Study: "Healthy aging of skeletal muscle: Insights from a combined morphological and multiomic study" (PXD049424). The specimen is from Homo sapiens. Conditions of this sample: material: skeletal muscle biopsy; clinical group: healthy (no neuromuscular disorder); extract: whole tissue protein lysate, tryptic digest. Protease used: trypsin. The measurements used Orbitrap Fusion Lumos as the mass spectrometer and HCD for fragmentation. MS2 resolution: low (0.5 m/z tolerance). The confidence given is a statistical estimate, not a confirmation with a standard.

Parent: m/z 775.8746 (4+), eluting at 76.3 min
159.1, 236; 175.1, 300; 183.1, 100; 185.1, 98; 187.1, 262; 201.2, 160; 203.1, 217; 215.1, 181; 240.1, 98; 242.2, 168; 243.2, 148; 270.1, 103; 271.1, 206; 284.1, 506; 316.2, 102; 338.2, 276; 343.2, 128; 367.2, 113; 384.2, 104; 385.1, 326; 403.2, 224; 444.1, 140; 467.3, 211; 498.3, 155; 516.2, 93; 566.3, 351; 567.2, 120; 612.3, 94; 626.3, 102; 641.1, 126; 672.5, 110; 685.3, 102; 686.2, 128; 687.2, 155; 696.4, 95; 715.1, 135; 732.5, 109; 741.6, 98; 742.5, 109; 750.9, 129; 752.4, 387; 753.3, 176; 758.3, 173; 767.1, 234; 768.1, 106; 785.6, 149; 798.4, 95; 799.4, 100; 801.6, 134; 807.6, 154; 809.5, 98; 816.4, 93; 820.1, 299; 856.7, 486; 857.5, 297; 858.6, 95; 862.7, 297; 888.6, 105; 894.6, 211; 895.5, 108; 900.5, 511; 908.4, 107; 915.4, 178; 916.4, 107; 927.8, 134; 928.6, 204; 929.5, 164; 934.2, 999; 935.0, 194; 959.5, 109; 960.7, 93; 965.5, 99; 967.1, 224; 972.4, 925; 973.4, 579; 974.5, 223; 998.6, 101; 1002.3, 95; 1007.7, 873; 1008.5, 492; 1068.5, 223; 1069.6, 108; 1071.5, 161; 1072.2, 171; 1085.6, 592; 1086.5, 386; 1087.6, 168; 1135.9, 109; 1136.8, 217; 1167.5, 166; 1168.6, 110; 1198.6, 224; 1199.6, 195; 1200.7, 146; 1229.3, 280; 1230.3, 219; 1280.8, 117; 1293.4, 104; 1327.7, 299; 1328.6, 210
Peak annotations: y1 +R = 175.1 | y2 +Y = 338.2 | y3 +E = 467.3 | y4 +V = 566.3 | y5 +W = 752.4 | y6 +Y = 915.4 | y7 +G = 972.4 | y8 +L = 1085.6 | y9 +I = 1198.6 | y10 +E = 1327.7 | y13++ +GGK = 785.6 | y15++ +CD = 894.6 | y17++ +PE = 1007.7 | y18++ +K = 1071.5 | y20++ +WE = 1229.3 | y22+++ +LQ = 900.5 | y23+++ +T = 934.2 | b2 +DS = 203.1 | b4 +VT = 403.2 | b5 +L = 516.2 | y8-NH3 = 1068.5 | b2-H2O = 185.1 | b4-H2O = 385.1 | b5-H2O = 498.3 | b6-H2O = 626.3 | b10-NH3 = 1167.5 | b3-H2O or y4++ = 284.1 | W immonium = 159.1 | y4 isotope = 567.2 | y5 isotope = 753.3 | y6 isotope = 916.4 | y7 isotope = 973.4 | y8 isotope = 1086.5 | b10-NH3 isotope = 1168.6 | y9 isotope = 1199.6 | y10 isotope = 1328.6
Best candidate: DSVTLQWEKPECDGGKEILGYWVEYR
Assignment confidence: 99%
Mods: none
Chemical formula: C140H206N34O44S
Mass error: +1.5 ppm
Explained intensity: 53%
Backbone bonds with an ion: 19 of 25
Species: Homo sapiens